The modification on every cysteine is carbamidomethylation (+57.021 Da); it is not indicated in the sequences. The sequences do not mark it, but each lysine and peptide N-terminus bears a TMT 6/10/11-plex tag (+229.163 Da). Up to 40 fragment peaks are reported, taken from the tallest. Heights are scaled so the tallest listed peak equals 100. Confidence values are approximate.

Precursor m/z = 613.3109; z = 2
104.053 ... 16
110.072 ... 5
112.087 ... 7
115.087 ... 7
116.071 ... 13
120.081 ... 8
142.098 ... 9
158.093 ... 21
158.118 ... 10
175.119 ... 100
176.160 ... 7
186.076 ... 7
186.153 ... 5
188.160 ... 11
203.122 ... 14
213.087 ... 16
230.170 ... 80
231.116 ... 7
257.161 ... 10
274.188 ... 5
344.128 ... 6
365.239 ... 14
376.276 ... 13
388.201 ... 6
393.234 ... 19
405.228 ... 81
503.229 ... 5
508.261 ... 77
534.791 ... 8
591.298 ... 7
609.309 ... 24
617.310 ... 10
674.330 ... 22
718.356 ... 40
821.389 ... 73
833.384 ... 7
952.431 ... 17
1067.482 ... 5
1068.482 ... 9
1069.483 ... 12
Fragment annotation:
y1 +R: 175.119
y2 +V: 274.188
y3 +M: 405.228
y5 +PD: 617.310
y6 +T: 718.356
y7 +D: 833.384
b1 +Y: 393.234
b2 +D: 508.261
b3 +T: 609.309
b5 +PD: 821.389
b6 +M: 952.431
y1-NH3: 158.093
y2-NH3: 257.161
y3-NH3: 388.201
y4-NH3: 503.229
b3-H2O: 591.298
a1: 365.239
int. MV-CO: 203.122
int. PD: 213.087
int. MV: 231.116
int. PDM: 344.128
imm(M): 104.053
imm(R-NH3): 112.087
whole tag: 230.170
ID: YDTPDMVR
Assignment confidence: 0.99
Modifications: only the fixed ones
Error: +5.0 ppm
Intensity explained: 82%
Cleavages seen: 6 of 7
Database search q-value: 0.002

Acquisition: The sample was prepared from Mus musculus. Conditions of this sample: strain: C57BL/6 background; material: tibialis anterior muscle; health: mixed: healthy and Duchenne muscular dystrophy models; time: 80 weeks of age; multiplexed genotypes: wild type, mdx, mdx52 (3 mice each); fraction: IEF fraction 22. The peptides come from proteins digested with trypsin. Acquisition details: instrument Q Exactive, fragmentation HCD.